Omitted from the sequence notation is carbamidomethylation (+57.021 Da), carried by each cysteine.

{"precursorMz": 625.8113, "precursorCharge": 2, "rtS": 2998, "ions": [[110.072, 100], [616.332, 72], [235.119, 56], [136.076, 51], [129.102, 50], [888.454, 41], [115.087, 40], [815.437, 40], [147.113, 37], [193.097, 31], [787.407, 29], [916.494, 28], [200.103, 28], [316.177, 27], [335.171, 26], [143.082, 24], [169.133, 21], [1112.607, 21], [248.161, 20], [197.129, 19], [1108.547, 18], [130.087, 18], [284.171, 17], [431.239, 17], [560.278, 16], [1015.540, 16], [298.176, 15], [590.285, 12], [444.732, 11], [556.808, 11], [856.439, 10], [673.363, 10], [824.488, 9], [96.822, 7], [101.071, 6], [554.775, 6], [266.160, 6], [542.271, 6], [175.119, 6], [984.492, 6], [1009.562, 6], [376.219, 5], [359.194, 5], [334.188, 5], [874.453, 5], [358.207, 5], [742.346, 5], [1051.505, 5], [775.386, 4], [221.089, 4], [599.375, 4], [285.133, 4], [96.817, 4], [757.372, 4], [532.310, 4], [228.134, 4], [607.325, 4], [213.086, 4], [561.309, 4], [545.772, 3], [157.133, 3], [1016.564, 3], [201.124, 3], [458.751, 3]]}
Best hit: AAGYTNIEFHK (confident, 99%)
Modifications: none
Molecular formula: C57H83N15O17
Theoretical neutral mass: 1249.6091 Da
Mass error: -0.9 ppm
Matched intensity: 51%
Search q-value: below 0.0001
From protein: D-3-phosphoglycerate dehydrogenase (serA, P0A9T2)
Protein positions: 29-39
Organism: Escherichia coli
Neutral mass: 1249.608 Da
Stretches of unproven order: none
Identified fragments: 147.113 is y1 | 284.171 is y2 | 431.239 is y3 | 560.278 is y4 | 673.363 is y5 | 787.407 is y6 | 888.454 is y7 | 444.732 is y7 2+ | 1051.505 is y8 | 1108.547 is y9 | 554.775 is y9 2+ | 590.285 is y10 2+ | 143.082 is b2 | 200.103 is b3 | 129.102 is y1-H2O | 130.087 is y1-NH3 | 266.160 is y2-H2O | 542.271 is y4-H2O | 545.772 is y9-H2O 2+ | 115.087 is a2 | 228.134 is int. NI | 285.133 is int. FH | 110.072 is imm H | 136.076 is imm Y
Probably mixed in: HPVTPWGVQTK, 2+, precursor 625.34. Ions: 235.119 is b2 | 248.161 is y2 | 334.188 is b3 | 376.219 is y3 | 532.310 is y5 | 775.386 is b7 | 815.437 is y7 | 874.453 is b8 | 1112.607 is y10

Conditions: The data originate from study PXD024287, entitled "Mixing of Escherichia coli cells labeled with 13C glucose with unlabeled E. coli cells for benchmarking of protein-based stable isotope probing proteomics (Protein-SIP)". The sample originates from Escherichia coli. Conditions of this sample: strain: K-12; material: cell pellet; medium: M9 minimal medium with glucose. Protein digestion was performed with trypsin. The spectra come from Q Exactive Plus, and fragmentation was by HCD.